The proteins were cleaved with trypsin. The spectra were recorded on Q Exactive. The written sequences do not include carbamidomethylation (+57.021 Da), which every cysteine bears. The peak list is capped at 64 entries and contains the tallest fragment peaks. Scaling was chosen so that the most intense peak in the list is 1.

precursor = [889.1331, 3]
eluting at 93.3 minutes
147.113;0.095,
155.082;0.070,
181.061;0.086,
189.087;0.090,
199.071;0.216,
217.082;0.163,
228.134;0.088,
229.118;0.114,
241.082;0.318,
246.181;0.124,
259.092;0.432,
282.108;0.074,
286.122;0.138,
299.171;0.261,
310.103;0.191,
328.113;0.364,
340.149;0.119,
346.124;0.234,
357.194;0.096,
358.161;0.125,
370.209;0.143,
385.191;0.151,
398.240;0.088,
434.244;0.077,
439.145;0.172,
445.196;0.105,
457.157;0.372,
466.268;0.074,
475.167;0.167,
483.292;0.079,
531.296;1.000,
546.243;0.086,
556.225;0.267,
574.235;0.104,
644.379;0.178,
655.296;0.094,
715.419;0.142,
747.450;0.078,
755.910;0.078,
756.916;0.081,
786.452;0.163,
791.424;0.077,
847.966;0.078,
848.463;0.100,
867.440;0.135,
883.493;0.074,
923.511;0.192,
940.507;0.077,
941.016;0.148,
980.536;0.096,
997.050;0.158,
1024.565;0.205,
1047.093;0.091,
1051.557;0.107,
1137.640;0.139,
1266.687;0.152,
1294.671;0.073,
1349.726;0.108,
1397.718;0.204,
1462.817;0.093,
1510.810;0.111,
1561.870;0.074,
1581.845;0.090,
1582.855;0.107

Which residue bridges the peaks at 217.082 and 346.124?
The residue mass of glutamate (E) is 129.043, which matches the gap of 129.042.

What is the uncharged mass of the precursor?
First m/z − 1.00728, then × 3: 2664.377 Da.

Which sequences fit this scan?
ESEEVVLNALALMELTHAALPGMVK
Probability: 0.99

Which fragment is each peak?
y1 = 147.11; int(PG) = 155.08; a2 = 189.09; b2-H2O = 199.07; b2 = 217.08; int(LN) = 228.13; int(EV) = 229.12; int(EE-H2O) = 241.08; y2 = 246.18; int(EE) = 259.09; int(PGM) = 286.12; int(LNA) = 299.17; b3-H2O = 328.11; int(EEV-H2O) = 340.15; b3 = 346.12; int(EEV) = 358.16; int(NALA) = 370.21; int(PGMV) = 385.19; int(VLNA) = 398.24; y4 = 434.24; int(SEEV) = 445.20; b4-H2O = 457.16; b4 = 475.17; y5 = 531.30; a5 = 546.24; b5-H2O = 556.23; b5 = 574.24; y6 = 644.38; b6-H2O = 655.30; y7 = 715.42; y14^2 = 755.91; y8 = 786.45; y15^2 = 791.42; y16^2 = 847.97; y16^2 13C = 848.46; y17^2 = 883.49; y9 = 923.51; y19^2 = 997.05; y10 = 1024.57; y11 = 1137.64; y12 = 1266.69; y13 = 1397.72; y14 = 1510.81; y15 = 1581.85; y15 13C = 1582.86